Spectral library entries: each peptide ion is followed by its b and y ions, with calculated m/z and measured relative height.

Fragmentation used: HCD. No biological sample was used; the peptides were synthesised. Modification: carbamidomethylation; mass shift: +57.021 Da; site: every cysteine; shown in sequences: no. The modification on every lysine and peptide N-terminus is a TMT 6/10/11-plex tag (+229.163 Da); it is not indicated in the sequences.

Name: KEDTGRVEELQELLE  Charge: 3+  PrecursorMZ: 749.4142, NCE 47
```text
148.060[82.0] y1
261.145[42.0] y2
294.218[16.0] b1²⁺
358.739[15.0] b2²⁺
416.252[100.0] b3²⁺
466.776[13.0] b4²⁺
495.287[15.0] b5²⁺
573.338[31.0] b6²⁺
587.428[26.0] b1
622.872[4.0] b7²⁺
687.393[34.0] b8²⁺
716.471[8.0] b2
744.414[13.0] y6
751.914[72.0] b9²⁺
808.456[23.0] b10²⁺
831.498[54.0] b3
872.486[25.0] b11²⁺
937.007[5.0] b12²⁺
989.567[4.0] b5
```

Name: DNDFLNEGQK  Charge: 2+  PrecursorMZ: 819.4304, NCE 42
```text
345.197[29.0] b1
376.276[23.0] y1
459.240[11.0] b2
504.334[5.0] y2
561.356[19.0] y3
574.267[100.0] b3
690.398[7.0] y4
721.335[26.0] b4
804.441[8.0] y5
834.419[9.0] b5
917.525[3.0] y6
948.462[10.0] b6
1064.594[3.0] y7
1077.505[3.0] b7
1134.526[2.0] b8
```

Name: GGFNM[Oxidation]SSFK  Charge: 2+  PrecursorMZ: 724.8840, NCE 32
```text
287.192[37.0] b1
344.213[30.0] b2
376.276[100.0] y1
491.282[47.0] b3
523.344[58.0] y2
605.324[78.0] b4
610.376[95.0] y3
697.408[82.0] y4
752.360[11.0] b5
839.392[12.0] b6
844.444[16.0] y5
926.424[17.0] b7
958.487[22.0] y6
1073.492[17.0] b8
1105.555[9.0] y7
1162.576[9.0] y8
```

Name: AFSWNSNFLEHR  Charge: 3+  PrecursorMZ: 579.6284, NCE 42
```text
156.593[3.0] y2²⁺
175.119[53.0] y1
277.656[2.0] y4²⁺
301.207[41.0] b1
312.178[68.0] y2
351.190[1.0] y5²⁺
441.220[30.0] y3
448.276[61.0] b2
535.308[100.0] b3
554.305[34.0] y4
701.373[21.0] y5
721.387[19.0] b4
815.416[9.0] y6
835.430[11.0] b5
902.448[11.0] y7
922.462[4.0] b6
1016.491[4.0] y8
1036.505[4.0] b7
```

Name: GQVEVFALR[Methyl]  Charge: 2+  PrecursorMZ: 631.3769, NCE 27
```text
189.135[100.0] y1
287.192[17.0] b1
302.219[4.0] y2
373.256[5.0] y3
415.250[22.0] b2
514.319[12.0] b3
520.324[4.0] y4
619.393[18.0] y5
643.361[31.0] b4
742.430[23.0] b5
748.435[8.0] y6
889.498[9.0] b6
960.535[15.0] b7
```

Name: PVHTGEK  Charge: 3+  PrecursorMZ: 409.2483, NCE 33
```text
282.179[35.0] b3²⁺
327.223[2.0] b1
332.197[4.0] y4²⁺
332.703[14.0] b4²⁺
361.213[4.0] b5²⁺
376.276[34.0] y1
400.727[3.0] y5²⁺
425.735[8.0] b6²⁺
426.291[100.0] b2
505.318[24.0] y2
562.340[67.0] y3
563.350[38.0] b3
663.387[40.0] y4
664.398[11.0] b4
```

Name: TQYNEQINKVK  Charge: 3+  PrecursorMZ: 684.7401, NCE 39
```text
331.218[53.0] b1
376.276[100.0] y1
416.805[15.0] y3²⁺
459.276[51.0] b2
473.826[24.0] y4²⁺
475.344[43.0] y2
530.368[14.0] y5²⁺
594.397[12.0] y6²⁺
622.340[19.0] b3
658.919[7.0] y7²⁺
715.940[10.0] y8²⁺
736.383[19.0] b4
789.438[17.0] b9²⁺
797.472[12.0] y9²⁺
832.602[8.0] y3
838.972[8.0] b10²⁺
861.501[10.0] y10²⁺
865.425[21.0] b5
946.645[19.0] y4
993.484[20.0] b6
1059.729[7.0] y5
1106.568[7.0] b7
1187.788[3.0] y6
1220.611[5.0] b8
```

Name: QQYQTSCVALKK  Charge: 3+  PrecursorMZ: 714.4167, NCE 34
```text
358.229[99.0] b1
376.276[86.0] y1
423.812[12.0] y3²⁺
459.331[9.0] y4²⁺
486.287[100.0] b2
649.351[44.0] b3
682.920[16.0] y8²⁺
733.534[32.0] y2
777.409[42.0] b4
846.618[31.0] y3
878.457[17.0] b5
883.487[16.0] b11²⁺
892.511[13.0] y11²⁺
917.655[47.0] y4
965.489[19.0] b6
1125.520[11.0] b7
1224.588[16.0] b8
1263.786[12.0] y7
1295.625[14.0] b9
1364.834[11.0] y8
```

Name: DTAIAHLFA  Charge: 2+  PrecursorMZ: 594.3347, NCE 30
```text
237.123[2.0] y2
350.207[2.0] y3
419.735[100.0] b6²⁺
476.277[53.0] b7²⁺
487.266[2.0] y4
517.282[2.0] b3
549.811[16.0] b8²⁺
630.366[6.0] b4
701.403[30.0] b5
838.462[5.0] b6
```

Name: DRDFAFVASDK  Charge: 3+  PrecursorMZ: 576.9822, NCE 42
```text
251.153[10.0] b2²⁺
289.671[1.0] y3²⁺
308.666[78.0] b3²⁺
345.197[14.0] b1
376.276[100.0] y1
382.200[21.0] b4²⁺
417.719[40.0] b5²⁺
491.253[54.0] b6²⁺
501.298[6.0] b2
540.787[23.0] b7²⁺
576.306[9.0] b8²⁺
578.335[55.0] y3
616.325[8.0] b3
619.822[2.0] b9²⁺
649.372[64.0] y4
677.335[8.0] b10²⁺
692.875[3.0] y10²⁺
748.440[15.0] y5
763.394[6.0] b4
834.431[15.0] b5
895.509[5.0] y6
966.546[2.0] y7
981.499[16.0] b6
1080.568[3.0] b7
1151.605[2.0] b8
1228.641[1.0] y9
1353.664[1.0] b10
```

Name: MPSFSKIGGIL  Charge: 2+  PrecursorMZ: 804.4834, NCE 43
```text
361.211[100.0] b1
458.263[4.0] b2
545.295[8.0] b3
568.831[17.0] b6²⁺
624.382[1.0] y10²⁺
625.373[5.0] b7²⁺
653.883[6.0] b8²⁺
682.394[13.0] b9²⁺
692.364[8.0] b4
738.936[1.0] b10²⁺
779.396[7.0] b5
829.571[7.0] y6
916.603[9.0] y7
1063.671[5.0] y8
1150.703[4.0] y9
1247.756[20.0] y10
```

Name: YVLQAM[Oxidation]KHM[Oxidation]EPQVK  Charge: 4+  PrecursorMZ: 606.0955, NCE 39
```text
350.731[39.0] y4²⁺
376.276[69.0] y1
393.234[19.0] b1
475.344[67.0] y2
482.616[25.0] b8³⁺
492.302[42.0] b2
531.628[8.0] b9³⁺
557.300[4.0] y7²⁺
603.403[27.0] y3
605.386[40.0] b3
654.891[18.0] b7²⁺
700.456[100.0] y4
723.421[6.0] b8²⁺
733.445[19.0] b4
735.929[2.0] y8²⁺
796.938[2.0] b9²⁺
804.482[11.0] b5
829.498[14.0] y5
976.534[2.0] y6
```